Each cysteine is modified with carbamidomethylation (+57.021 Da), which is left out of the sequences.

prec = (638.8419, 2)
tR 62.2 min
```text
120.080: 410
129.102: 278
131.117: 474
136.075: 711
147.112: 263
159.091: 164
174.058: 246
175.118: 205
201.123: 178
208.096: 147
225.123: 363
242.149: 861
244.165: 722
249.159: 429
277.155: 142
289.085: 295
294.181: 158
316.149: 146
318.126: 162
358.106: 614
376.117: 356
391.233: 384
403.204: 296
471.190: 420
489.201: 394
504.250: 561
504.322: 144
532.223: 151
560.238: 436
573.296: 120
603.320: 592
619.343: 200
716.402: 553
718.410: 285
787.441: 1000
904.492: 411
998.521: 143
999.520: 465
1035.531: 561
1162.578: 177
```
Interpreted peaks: Imm-F (120.080); y_1-H2O (129.102); y_1 (147.112); Imm-W (159.091); b_2-NH3 (225.123); b_2 (242.149); y_2 (244.165); y_3 (391.233); y_4 (504.322); int MWVD (532.223); y_9-H2O++ (573.296); y_5 (619.343); y_6 (718.410); y_7 (904.492); y_8 (1035.531)
Matches:
1. LQMWVDIFPK (confidence 99%)
Mods: none
Molecular formula: C62H93N13O14S
Calculated monoisotopic mass: 1275.6686 Da
Error: +0.5 ppm
Explained intensity: 36%

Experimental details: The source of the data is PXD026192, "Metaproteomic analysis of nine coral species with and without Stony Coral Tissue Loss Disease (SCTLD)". The sample: organism: Dichocoenia stokesii; material: coral nubbin (tissue with skeleton). The digest was prepared with trypsin. MS/MS acquired on Orbitrap Fusion Lumos.